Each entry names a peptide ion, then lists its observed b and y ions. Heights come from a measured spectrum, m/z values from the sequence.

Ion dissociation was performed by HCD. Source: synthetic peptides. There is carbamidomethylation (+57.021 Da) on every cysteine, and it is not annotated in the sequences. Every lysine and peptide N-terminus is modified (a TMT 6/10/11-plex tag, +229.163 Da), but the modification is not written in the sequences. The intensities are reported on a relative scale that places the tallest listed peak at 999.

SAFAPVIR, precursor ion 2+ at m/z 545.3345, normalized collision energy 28
175.119 999 y1
317.202 210 b1
388.239 140 b2
484.324 80 y4
535.308 180 b3
555.361 120 y5
606.345 659 b4
702.430 140 y6
773.467 200 y7
802.466 569 b6
915.550 340 b7

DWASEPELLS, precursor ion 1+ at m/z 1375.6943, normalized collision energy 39
345.197 999 b1
531.276 509 b2
558.313 10 y5
602.314 480 b3
689.346 340 b4
818.388 210 b5
915.441 40 b6
1044.484 70 b7

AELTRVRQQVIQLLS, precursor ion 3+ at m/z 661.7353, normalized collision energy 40
106.050 65 y1
219.134 239 y2
301.207 109 b1
332.218 22 y3
400.745 87 b5^2+
430.250 196 b2
450.279 43 b6^2+
528.330 87 b7^2+
543.334 87 b3
592.362 174 y10^2+
644.382 43 b4
656.388 282 b9^2+
670.412 65 y11^2+
705.923 348 b10^2+
762.465 521 b11^2+
777.478 43 y13^2+
826.494 999 b12^2+
883.036 130 b13^2+

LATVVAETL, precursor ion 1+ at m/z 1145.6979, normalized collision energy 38
233.150 20 y2
343.254 430 b1
414.291 490 b2
515.339 999 b3
614.407 619 b4
713.476 350 b5
784.513 150 b6
913.556 70 b7
1014.603 10 b8

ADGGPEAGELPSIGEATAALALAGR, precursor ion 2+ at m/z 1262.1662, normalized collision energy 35
175.119 80 y1
232.140 50 y2
301.207 150 b1
303.178 90 y3
416.234 739 b2
473.256 130 b3
487.299 120 y5
530.277 250 b4
600.383 70 y6
627.330 40 b5
671.420 70 y7
699.391 10 y15^2+
742.457 80 y8
756.373 390 b6
827.410 310 b7
843.505 70 y9
884.431 150 b8
914.542 210 y10
997.531 10 y21^2+
1013.474 709 b9
1043.584 50 y11
1100.606 300 y12
1126.558 719 b10
1213.690 80 y13
1223.611 20 b11
1300.722 90 y14
1310.643 90 b12
1397.775 999 y15
1423.727 90 b13
1480.748 30 b14
1510.859 300 y16
1609.791 60 b15
1639.901 70 y17
1680.828 30 b16
1696.923 280 y18
1767.960 180 y19
1781.875 20 b17
1852.913 20 b18
1897.003 20 y20
1923.950 20 b19
1994.055 80 y21

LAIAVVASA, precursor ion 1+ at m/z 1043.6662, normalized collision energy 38
343.254 380 b1
414.291 799 b2
527.375 629 b3
598.413 999 b4
697.481 490 b5
796.549 160 b6
867.586 50 b7
954.619 10 b8

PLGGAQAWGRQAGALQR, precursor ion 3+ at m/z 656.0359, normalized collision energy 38
175.119 999 y1
303.178 62 y2
440.307 187 b2
497.328 62 b3
544.320 187 y5
554.350 250 b4
612.346 187 b10^2+
615.357 187 y6
625.387 250 b5
740.405 187 b13^2+
743.416 187 y7
753.446 250 b6
763.900 187 y15^2+
775.923 375 b14^2+
820.442 125 y16^2+
824.483 250 b7
832.465 187 b15^2+
896.494 250 b16^2+

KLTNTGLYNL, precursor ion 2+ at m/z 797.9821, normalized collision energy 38
132.102 10 y1
246.145 70 y2
409.208 10 y3
508.829 160 b5^2+
537.340 999 b6^2+
587.428 90 b1
593.882 619 b7^2+
675.413 180 b8^2+
700.512 40 b2
732.435 140 b9^2+
801.560 30 b3
915.603 60 b4
1016.650 30 b5
1073.672 110 b6
1186.756 60 b7
1349.819 10 b8

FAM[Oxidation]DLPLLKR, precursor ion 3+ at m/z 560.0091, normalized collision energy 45
175.119 999 y1
266.692 17 y2^2+
323.234 51 y3^2+
377.239 525 b1
379.776 51 y4^2+
428.303 626 y5^2+
448.276 626 b2
484.845 847 y6^2+
532.377 68 y2
542.358 102 y7^2+
595.311 34 b3
645.461 85 y3
710.338 169 b4
758.545 119 y4
855.598 423 y5
968.682 102 y6
1230.744 34 y8
1301.781 135 y9

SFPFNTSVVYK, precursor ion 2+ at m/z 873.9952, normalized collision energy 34
317.202 769 b1
376.276 500 y1
464.271 999 b2
539.339 589 y2
561.323 40 b3
638.407 390 y3
642.363 30 y9^2+
708.392 90 b4
715.898 70 y10^2+
737.476 120 y4
822.435 120 b5
824.508 200 y5
923.482 70 b6
925.556 130 y6
1010.514 100 b7
1039.599 80 y7
1109.583 120 b8
1186.667 50 y8
1208.651 110 b9
1283.720 320 y9
1371.715 40 b10
1430.788 40 y10

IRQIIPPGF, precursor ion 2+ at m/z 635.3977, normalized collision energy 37
166.086 30 y1
223.108 30 y2
320.160 509 y3
343.254 20 b1
370.753 190 b4^2+
417.213 999 y4
427.295 270 b5^2+
475.821 380 b6^2+
499.355 80 b2
524.347 60 b7^2+
552.858 50 b8^2+
627.414 100 b3
740.498 370 b4
853.582 629 b5
927.541 30 y8
1104.709 20 b8

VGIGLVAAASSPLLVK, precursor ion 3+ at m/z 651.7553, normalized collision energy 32
376.276 453 y1
399.786 360 y5^2+
443.302 41 y6^2+
475.344 546 y2
499.344 21 b3
556.366 82 b4
588.428 443 y3
669.450 371 b5
701.512 134 y4
768.518 340 b6
798.565 999 y5
839.555 299 b7
885.597 165 y6
910.592 185 b8
972.629 206 y7
981.629 144 b9
1043.666 62 y8
1068.661 103 b10
1114.703 21 y9
1155.693 124 b11
1185.740 10 y10

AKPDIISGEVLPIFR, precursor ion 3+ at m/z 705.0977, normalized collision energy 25
175.119 50 y1
301.207 10 b1
329.736 60 b2^2+
435.271 90 y3
435.776 999 b4^2+
492.318 120 b5^2+
532.324 80 y4
548.860 250 b6^2+
592.376 130 b7^2+
620.887 30 b8^2+
645.408 40 y5
685.408 150 b9^2+
734.942 120 b10^2+
744.477 40 y6
791.484 190 b11^2+
873.519 20 y7
896.553 40 b13^2+
907.043 20 y14^2+
930.541 70 y8
970.087 40 b14^2+
1017.573 170 y9
1130.657 50 y10
1243.741 380 y11
1455.821 40 y13

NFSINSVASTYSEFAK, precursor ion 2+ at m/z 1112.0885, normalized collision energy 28
344.213 450 b1
376.276 999 y1
447.313 659 y2
491.282 659 b2
578.314 529 b3
594.381 559 y3
691.398 729 b4
723.424 180 y4
805.441 500 b5
810.456 270 y5
892.473 420 b6
973.519 500 y6
991.541 729 b7
1062.578 569 b8
1074.567 350 y7
1149.610 270 b9
1161.599 529 y8
1232.636 739 y9
1250.658 210 b10
1331.704 180 y10
1418.736 150 y11
1532.779 290 y12